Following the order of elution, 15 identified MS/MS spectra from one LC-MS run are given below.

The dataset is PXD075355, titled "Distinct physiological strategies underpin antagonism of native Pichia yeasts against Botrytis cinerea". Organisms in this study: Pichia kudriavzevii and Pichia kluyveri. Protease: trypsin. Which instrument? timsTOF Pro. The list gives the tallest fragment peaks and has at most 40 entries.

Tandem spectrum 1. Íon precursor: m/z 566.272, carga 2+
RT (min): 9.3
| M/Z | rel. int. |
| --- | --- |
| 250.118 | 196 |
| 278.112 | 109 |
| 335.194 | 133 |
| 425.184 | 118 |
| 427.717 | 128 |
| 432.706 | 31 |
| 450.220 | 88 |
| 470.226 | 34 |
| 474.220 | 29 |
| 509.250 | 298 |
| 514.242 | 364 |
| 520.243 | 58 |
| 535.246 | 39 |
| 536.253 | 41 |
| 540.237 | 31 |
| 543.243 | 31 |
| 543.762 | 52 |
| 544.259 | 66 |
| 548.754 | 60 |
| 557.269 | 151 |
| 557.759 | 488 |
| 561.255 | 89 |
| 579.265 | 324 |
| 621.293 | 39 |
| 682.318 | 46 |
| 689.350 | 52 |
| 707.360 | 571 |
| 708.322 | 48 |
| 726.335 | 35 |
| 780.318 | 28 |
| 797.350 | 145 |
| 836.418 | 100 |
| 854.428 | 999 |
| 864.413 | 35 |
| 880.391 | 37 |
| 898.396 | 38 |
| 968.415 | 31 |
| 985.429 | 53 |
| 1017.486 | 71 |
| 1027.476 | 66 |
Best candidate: NYFKEDTSK (very high, 99%)
Interpreted peaks: 854.428 y7, 707.360 y6, 557.759 parent-17(2+), 579.265 y5, 509.250 y8(2+), 250.118 a2, 557.269 parent-18(2+), 797.350 b6, 335.194 y3, 427.717 y7(2+), 425.184 b3, 278.112 b2, 836.418 y7-18, 561.255 y5-18, 450.220 y4, 1017.486 y8, 520.243 internal-FKED, 985.429 b8, 689.350 y6-18, 682.318 b5, 536.253 b4-17, 898.396 b7, 880.391 b7-18, 474.220 internal-KEDT, 780.318 b6-17

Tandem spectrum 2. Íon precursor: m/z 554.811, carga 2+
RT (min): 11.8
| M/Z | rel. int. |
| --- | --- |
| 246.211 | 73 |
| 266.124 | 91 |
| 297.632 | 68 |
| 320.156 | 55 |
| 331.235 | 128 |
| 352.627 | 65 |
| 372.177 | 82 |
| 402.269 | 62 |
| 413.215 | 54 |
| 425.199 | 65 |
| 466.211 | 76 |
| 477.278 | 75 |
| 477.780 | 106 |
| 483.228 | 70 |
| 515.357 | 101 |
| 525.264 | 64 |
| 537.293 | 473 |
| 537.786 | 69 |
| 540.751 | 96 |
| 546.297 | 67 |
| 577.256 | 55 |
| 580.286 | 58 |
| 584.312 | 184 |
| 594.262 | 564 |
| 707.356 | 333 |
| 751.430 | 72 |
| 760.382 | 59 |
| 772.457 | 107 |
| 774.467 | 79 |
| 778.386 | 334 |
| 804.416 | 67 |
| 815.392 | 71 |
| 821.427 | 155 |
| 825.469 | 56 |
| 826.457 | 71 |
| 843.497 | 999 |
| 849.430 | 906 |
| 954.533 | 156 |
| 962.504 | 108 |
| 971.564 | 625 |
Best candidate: HQAEQIAALK (very high, 99%)
Interpreted peaks: 843.497 y8, 849.430 b8, 971.564 y9, 594.262 b5, 778.386 b7, 707.356 b6, 954.533 y9-17, 821.427 a8, 331.235 y3, 962.504 b9, 772.457 y7, 515.357 y5, 266.124 b2, 466.211 b4, 477.278 y9-18(2+), 826.457 y8-17, 297.632 b5(2+), 546.297 parent-17(2+), 402.269 y4, 760.382 b7-18, 825.469 y8-18

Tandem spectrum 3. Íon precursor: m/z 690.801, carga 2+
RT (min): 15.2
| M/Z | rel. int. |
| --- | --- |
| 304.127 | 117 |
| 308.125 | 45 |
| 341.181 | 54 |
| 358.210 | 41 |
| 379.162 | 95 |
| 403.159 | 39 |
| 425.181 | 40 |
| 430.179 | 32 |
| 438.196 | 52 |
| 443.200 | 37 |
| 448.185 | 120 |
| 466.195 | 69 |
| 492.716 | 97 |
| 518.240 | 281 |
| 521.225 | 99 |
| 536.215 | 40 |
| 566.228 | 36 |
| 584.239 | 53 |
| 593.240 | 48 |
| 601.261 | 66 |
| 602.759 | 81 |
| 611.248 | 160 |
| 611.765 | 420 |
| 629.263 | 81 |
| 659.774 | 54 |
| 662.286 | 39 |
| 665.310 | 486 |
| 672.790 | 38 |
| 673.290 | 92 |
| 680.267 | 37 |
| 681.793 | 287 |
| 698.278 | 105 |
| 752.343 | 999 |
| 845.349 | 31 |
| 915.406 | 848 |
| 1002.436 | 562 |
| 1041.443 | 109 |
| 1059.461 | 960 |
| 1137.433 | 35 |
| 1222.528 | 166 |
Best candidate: GTYGSYSFC(cam)NPK (very high, 99%)
Interpreted peaks: 752.343 y6, 1059.461 y9, 915.406 y7, 1002.436 y8, 665.310 y5, 611.765 y10(2+), 681.793 parent-18(2+), 518.240 y4, 1222.528 y10, 611.248 b6-18, 448.185 b5-18, 304.127 b3-18, 1041.443 y9-18, 698.278 b7-18, 521.225 y9-18(2+), 492.716 y8-18(2+), 379.162 b4, 602.759 y10-18(2+), 629.263 b6, 466.195 b5, 601.261 a6, 341.181 y3-17, 308.125 internal-YGS, 358.210 y3, 662.286 y11(2+), 1137.433 b10, 845.349 b8-18

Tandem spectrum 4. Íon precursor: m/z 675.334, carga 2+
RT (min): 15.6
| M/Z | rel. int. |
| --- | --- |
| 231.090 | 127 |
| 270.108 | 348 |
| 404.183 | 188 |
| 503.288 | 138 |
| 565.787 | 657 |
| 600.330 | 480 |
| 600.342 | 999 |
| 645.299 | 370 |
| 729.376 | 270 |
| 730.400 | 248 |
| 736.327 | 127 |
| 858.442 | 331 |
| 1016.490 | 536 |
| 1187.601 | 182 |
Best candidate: YGISAEEPDIQK (high, 90%)
Interpreted peaks: 1016.490 y9, 600.330 y5, 729.376 y6, 503.288 y4

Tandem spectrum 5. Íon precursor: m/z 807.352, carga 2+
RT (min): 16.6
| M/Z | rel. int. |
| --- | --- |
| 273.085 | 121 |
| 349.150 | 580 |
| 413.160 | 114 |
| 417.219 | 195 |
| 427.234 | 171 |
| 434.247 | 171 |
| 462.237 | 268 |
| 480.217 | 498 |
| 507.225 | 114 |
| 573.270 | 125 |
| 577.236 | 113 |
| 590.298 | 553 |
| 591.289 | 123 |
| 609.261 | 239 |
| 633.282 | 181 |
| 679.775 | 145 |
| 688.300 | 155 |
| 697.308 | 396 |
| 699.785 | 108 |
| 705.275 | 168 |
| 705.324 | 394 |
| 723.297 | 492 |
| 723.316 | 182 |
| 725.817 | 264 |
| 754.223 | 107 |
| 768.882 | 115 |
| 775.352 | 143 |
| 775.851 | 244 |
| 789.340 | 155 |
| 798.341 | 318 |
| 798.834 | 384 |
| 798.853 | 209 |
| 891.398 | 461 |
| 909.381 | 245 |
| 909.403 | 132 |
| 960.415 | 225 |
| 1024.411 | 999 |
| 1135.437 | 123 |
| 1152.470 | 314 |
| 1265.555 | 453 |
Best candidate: YGQLQDWNEDAM(ox)K (very high, 99%)
Interpreted peaks: 1024.411 y8, 349.150 b3, 590.298 b5, 480.217 y4, 723.297 y6, 891.398 b7, 1265.555 y10, 697.308 y11(2+), 705.324 b6, 798.834 parent-17(2+), 798.341 parent-18(2+), 1152.470 y9, 462.237 b4, 725.817 y12(2+), 909.381 y7, 775.851 parent-64(2+)+i, 609.261 y5, 960.415 y8-64, 633.282 y10(2+), 427.234 internal-GQLQ, 688.300 b6-17, 775.352 parent-64(2+), 573.270 b5-17, 1135.437 y9-17

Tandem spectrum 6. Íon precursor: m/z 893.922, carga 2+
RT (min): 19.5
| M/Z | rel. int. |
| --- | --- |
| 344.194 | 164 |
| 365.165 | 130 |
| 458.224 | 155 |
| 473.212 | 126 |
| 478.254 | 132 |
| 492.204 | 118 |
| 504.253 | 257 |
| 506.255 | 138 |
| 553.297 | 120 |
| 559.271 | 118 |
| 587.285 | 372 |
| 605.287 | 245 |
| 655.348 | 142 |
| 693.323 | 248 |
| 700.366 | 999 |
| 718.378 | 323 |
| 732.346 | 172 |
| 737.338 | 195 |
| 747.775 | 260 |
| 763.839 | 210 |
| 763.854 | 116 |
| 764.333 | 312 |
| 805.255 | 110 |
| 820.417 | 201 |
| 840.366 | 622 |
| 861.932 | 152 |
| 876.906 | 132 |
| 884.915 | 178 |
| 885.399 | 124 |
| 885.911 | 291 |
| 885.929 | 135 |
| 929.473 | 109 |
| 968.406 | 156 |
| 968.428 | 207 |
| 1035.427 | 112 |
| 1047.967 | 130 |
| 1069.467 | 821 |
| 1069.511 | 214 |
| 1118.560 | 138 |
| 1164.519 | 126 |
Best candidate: FIQDTITQM(ox)ESLC(cam)GK (very high, 99%)
Interpreted peaks: 700.366 b6-18, 1069.467 y9, 840.366 y7, 587.285 b5-18, 718.378 b6, 764.333 y13(2+)+i, 504.253 b4, 693.323 y6, 605.287 b5, 763.839 y13(2+), 968.428 y8, 884.915 parent-18(2+), 458.224 internal-IQDT, 1118.560 y10-64, 1164.519 y10-18, 885.399 parent-17(2+), 929.473 b8-18

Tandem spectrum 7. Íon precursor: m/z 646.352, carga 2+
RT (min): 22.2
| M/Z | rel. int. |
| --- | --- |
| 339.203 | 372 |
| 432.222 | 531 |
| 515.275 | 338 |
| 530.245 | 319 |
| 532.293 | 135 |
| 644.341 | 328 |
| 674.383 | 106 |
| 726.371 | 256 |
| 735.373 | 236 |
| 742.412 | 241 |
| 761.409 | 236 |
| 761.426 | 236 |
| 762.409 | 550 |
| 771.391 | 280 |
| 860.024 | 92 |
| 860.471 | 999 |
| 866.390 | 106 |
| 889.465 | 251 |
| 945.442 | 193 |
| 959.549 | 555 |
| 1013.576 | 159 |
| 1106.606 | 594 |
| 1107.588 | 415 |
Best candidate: NAFVVSDLDIAK (high, 90%)
Interpreted peaks: 860.471 y8, 1106.606 y10, 959.549 y9, 432.222 b4, 761.409 y7, 674.383 y6

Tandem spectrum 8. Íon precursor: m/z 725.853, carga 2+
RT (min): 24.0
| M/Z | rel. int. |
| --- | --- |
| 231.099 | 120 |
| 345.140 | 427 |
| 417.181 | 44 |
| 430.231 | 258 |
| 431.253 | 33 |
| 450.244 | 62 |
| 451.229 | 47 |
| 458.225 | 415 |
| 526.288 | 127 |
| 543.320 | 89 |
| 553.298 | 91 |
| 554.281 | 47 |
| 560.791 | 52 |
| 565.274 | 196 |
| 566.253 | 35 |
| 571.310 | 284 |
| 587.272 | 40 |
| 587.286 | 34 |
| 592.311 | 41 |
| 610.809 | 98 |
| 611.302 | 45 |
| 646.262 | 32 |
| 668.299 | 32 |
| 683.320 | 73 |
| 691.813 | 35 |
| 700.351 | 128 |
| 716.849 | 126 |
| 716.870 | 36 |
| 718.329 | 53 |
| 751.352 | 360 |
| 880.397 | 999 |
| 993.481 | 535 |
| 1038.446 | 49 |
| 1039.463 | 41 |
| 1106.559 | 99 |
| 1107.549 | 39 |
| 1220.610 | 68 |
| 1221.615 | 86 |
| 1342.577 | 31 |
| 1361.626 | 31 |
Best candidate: TENLIEWDFQR (very high, 99%)
Interpreted peaks: 880.397 y6, 993.481 y7, 345.140 b3, 458.225 b4, 751.352 y5, 571.310 b5, 430.231 a4, 565.274 y4, 700.351 b6, 716.849 parent-18(2+), 231.099 b2, 1106.559 y8, 610.809 y9(2+), 553.298 b5-18, 1221.615 y9+i, 683.320 b6-17, 1220.610 y9, 450.244 y3, 554.281 b5-17

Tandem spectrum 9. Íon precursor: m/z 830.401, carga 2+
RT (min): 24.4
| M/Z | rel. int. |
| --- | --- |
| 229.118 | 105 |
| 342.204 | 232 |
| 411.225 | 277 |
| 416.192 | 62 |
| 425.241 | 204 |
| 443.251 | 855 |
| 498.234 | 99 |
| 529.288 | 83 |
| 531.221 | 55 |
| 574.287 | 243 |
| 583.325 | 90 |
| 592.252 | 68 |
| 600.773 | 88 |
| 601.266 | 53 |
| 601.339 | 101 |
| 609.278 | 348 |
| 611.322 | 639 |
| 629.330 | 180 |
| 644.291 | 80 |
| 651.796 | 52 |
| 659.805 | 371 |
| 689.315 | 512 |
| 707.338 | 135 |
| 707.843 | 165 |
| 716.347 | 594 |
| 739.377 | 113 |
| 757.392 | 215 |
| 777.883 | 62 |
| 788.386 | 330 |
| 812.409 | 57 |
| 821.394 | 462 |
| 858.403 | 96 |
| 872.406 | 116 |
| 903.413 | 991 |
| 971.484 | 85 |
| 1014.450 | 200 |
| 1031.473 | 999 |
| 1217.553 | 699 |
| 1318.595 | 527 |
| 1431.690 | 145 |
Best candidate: DILTWQDVDYYTK (very high, 99%)
Interpreted peaks: 1031.473 y8, 903.413 y7, 443.251 b4, 1217.553 y9, 611.322 b5-18, 716.347 y11(2+), 1318.595 y10, 689.315 y5, 821.394 parent-18(2+), 659.805 y10(2+), 609.278 y9(2+), 788.386 y6, 411.225 y3, 574.287 y4, 342.204 b3, 757.392 b6, 425.241 b4-18, 1014.450 y8-17, 629.330 b5, 707.843 y11-17(2+), 1431.690 y11, 707.338 y11-18(2+), 872.406 b7, 739.377 b6-18, 229.118 b2, 601.339 a5, 600.773 y9-17(2+), 971.484 b8, 416.192 internal-TWQ, 531.221 internal-TWQD

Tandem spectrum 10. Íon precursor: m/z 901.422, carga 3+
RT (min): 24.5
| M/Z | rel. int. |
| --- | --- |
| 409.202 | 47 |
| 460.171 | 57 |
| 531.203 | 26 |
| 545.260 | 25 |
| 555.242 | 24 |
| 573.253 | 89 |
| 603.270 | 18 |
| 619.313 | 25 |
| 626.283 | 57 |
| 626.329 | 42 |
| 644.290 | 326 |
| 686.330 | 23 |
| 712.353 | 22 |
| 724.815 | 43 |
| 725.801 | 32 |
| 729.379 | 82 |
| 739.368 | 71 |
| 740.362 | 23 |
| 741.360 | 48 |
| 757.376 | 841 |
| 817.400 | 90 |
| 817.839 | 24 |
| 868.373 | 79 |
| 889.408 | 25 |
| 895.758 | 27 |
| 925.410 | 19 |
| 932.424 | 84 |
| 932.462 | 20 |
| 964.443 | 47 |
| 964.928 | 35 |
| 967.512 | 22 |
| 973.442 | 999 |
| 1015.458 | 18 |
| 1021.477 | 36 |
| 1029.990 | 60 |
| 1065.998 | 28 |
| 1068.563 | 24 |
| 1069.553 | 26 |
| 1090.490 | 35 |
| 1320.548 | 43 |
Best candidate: ASDGEIAIPITWQDDGTDPTDDEIK (very high, 99%)
Interpreted peaks: 973.442 y17(2+), 757.376 b8, 644.290 b7, 817.400 y7, 573.253 b6, 932.424 y8, 729.379 a8, 868.373 y15(2+), 739.368 b8-18, 1029.990 y18(2+), 460.171 b5, 626.283 b7-18, 741.360 internal-PITWQD, 964.443 y17-18(2+), 409.202 y7(2+), 724.815 y13(2+), 1320.548 y12, 626.329 internal-PITWQ, 1021.477 y18-17(2+), 964.928 y17-17(2+), 1090.490 y10, 545.260 a6, 555.242 b6-18, 1068.563 b11, 817.839 y14(2+), 967.512 b10, 603.270 y11(2+), 1015.458 y9-18

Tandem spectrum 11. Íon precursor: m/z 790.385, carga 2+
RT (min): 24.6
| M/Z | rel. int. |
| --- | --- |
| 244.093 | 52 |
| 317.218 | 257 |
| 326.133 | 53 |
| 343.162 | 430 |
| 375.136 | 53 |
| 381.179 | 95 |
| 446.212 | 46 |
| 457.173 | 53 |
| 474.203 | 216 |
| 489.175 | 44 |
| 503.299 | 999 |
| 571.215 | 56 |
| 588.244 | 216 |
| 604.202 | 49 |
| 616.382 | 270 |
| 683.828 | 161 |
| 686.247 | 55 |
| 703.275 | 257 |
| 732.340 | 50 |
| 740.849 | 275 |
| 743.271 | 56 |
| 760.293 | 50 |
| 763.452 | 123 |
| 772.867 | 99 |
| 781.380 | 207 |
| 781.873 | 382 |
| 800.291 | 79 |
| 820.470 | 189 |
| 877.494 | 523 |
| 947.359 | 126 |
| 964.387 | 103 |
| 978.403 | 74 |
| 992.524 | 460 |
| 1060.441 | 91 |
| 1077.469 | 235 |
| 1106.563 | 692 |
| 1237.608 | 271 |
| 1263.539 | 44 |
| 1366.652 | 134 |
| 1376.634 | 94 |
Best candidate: VNEMNDGGFIWLGK (very high, 99%)
Interpreted peaks: 503.299 y4, 1106.563 y10, 877.494 y8, 992.524 y9, 343.162 b3, 781.873 parent-17(2+), 740.849 y13(2+), 1237.608 y11, 616.382 y5, 703.275 b6, 317.218 y3, 1077.469 b10, 588.244 b5, 474.203 b4, 781.380 parent-18(2+), 820.470 y7, 683.828 y12(2+), 1366.652 y12, 947.359 b9-17, 763.452 y6, 964.387 b9, 1376.634 b12, 1060.441 b10-17, 800.291 b8-17, 743.271 b7-17, 571.215 b5-17, 686.247 b6-17, 375.136 internal-NEM, 457.173 b4-17, 326.133 b3-17, 244.093 internal-NE, 760.293 b7, 732.340 y13-17(2+), 489.175 internal-NEMN, 1263.539 b11

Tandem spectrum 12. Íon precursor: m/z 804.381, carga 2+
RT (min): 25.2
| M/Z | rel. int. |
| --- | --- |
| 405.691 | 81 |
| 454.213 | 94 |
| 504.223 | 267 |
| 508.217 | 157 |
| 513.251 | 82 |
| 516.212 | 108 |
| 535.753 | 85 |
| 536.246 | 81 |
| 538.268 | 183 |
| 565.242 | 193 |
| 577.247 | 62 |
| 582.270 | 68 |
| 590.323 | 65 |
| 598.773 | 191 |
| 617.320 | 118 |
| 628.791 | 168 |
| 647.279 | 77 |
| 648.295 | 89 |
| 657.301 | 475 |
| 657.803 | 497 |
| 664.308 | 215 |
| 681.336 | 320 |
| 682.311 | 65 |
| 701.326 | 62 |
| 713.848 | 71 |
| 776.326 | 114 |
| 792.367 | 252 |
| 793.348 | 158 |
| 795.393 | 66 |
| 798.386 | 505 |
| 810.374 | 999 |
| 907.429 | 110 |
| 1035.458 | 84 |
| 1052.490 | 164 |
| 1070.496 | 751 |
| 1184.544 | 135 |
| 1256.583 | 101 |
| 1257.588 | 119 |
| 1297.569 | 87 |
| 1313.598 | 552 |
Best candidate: QPGQNGVEPYWGIY (very high, 99%)
Interpreted peaks: 810.374 b8, 1070.496 b10, 1313.598 b12, 798.386 y6, 681.336 b7, 504.223 internal-PYWG, 792.367 b8-18, 664.308 b7-17, 565.242 b6-17, 538.268 y4, 1052.490 b10-18, 793.348 b8-17, 508.217 b5-17, 1257.588 b11+i, 907.429 b9, 1256.583 b11, 582.270 b6, 701.326 y5

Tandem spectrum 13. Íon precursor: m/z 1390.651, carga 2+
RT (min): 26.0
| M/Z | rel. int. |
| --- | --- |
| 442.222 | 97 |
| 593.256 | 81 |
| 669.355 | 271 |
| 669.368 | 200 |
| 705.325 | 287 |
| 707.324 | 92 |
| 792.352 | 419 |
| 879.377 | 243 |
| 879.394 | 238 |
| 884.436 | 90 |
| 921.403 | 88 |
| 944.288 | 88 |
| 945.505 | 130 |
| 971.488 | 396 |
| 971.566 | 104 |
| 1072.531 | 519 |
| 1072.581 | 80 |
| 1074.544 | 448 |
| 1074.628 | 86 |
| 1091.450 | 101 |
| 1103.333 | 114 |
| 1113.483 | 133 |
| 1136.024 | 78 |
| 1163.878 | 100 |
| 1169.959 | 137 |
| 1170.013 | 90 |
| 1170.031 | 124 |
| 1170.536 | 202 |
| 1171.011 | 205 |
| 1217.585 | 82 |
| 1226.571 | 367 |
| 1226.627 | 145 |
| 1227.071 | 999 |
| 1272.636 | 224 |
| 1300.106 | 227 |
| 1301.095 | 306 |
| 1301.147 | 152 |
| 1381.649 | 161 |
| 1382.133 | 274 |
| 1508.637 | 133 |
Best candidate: YENGQLSSPDGC(cam)TVTVTSGSANIIFY (high, 90%)
Interpreted peaks: 1072.531 y10, 792.352 b7, 971.488 y9, 705.325 b6, 1382.133 parent-17(2+), 669.355 y5, 879.377 b8, 1272.636 y12, 1381.649 parent-18(2+), 1508.637 b14, 1091.450 b10, 884.436 y8

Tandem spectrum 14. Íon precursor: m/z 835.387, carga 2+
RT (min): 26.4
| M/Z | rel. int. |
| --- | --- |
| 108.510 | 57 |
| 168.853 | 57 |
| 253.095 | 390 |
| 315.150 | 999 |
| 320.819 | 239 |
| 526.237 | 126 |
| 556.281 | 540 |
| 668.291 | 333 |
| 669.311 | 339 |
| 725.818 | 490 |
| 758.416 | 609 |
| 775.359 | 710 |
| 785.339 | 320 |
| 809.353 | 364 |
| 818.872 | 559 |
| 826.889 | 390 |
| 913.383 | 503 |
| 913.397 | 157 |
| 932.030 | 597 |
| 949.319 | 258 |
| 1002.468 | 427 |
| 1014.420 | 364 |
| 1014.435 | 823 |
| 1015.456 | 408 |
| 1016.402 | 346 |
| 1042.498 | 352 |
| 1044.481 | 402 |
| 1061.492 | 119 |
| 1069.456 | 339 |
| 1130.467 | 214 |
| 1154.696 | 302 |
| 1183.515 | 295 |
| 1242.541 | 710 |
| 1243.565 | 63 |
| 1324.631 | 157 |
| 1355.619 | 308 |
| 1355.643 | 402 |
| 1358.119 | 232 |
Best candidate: WQILDTMNGWDYK (high, 90%)
Interpreted peaks: 315.150 b2, 1014.435 y8, 1242.541 y10, 913.383 y7, 1002.468 b8, 826.889 parent-17(2+), 669.311 y11-18(2+), 668.291 y5, 1355.619 y11

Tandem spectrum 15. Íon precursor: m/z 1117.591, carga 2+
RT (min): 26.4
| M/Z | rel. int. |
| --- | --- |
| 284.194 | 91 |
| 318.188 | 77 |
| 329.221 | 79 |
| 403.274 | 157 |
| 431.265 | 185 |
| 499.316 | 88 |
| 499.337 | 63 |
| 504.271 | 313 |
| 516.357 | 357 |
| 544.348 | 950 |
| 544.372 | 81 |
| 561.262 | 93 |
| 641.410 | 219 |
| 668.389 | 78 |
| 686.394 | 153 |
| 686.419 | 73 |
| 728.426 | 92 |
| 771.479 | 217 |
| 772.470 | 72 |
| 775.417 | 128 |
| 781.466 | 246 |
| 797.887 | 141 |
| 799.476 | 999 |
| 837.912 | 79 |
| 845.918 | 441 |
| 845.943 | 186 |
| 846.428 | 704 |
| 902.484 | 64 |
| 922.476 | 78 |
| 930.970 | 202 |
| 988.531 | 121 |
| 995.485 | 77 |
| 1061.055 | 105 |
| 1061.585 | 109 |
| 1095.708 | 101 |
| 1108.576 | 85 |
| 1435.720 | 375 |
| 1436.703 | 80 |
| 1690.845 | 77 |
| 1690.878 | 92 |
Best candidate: LFLGLPSAPGAAGSGYATVDEIK (high, 90%)
Interpreted peaks: 799.476 b8, 544.348 b5, 845.918 y18(2+), 1435.720 y15, 516.357 a5, 504.271 y4, 781.466 b8-18, 641.410 b6, 771.479 a8, 930.970 y20(2+), 431.265 b4, 775.417 y7, 1061.055 y22(2+), 728.426 b7, 1108.576 parent-18(2+), 995.485 y9, 1690.845 y18